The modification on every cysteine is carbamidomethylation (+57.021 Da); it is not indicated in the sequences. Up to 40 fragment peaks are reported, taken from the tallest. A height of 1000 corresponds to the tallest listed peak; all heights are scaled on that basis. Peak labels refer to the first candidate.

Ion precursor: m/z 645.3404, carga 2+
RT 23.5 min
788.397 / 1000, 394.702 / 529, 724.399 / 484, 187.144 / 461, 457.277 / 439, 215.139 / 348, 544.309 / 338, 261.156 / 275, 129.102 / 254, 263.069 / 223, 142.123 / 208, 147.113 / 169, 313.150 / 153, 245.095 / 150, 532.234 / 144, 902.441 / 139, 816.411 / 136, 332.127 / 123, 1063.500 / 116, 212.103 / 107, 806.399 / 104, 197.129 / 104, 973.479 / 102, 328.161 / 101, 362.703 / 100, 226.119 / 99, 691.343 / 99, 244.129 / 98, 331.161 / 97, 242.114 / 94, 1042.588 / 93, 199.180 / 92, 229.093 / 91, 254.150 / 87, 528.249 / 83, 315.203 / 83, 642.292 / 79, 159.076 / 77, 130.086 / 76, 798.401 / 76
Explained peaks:
* 788.397 = y7-H2O
* 394.702 = y7-H2O++
* 1063.500 = y10
* 806.399 = y7
* 226.119 = internal-AAT-H2O
* 244.129 = internal-AAT
* 199.180 = a2
Proposed peptide: LLDAATATTEQR [0.60] / something unlisted [0.40]
Looks chimeric with: ITGTATGVDM[Oxidation]ANPM[Oxidation]SPVNK, 3+, precursor 645.98. Ions: y1 147.113, b2 215.139, y2 261.156, y4 457.277, y5 544.309, y6 691.343, b9 816.411, y8 902.441, y9 973.479

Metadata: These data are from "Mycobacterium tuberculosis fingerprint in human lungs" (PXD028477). The study's record names Homo sapiens and Mycobacterium tuberculosis H37Rv. Sample conditions: material: exhaled breath condensate; extract: total protein, trypsin digest. Peptides were generated by digestion with trypsin. The instrument was Q Exactive HF-X.